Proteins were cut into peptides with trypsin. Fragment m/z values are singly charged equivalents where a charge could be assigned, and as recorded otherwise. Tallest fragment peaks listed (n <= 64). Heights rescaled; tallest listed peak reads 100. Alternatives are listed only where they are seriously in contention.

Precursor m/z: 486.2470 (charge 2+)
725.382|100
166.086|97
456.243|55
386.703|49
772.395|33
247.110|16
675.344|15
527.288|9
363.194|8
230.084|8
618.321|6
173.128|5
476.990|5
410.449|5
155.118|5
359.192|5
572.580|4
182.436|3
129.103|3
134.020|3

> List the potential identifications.
VM(+15.99)PTAPPDK
Confidence in the match: 99%

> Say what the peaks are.
y3 359.192 | y4 456.243 | y7 725.382 | y7^2 363.194 | b2 247.110 | y1-H2O 129.103

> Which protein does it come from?
Protein 4.1 homolog isoform X1 (LOC118277426, A0A9R0DGM8, Spodoptera frugiperda), residues 436 to 444; it is shared, with other genes numbering 2.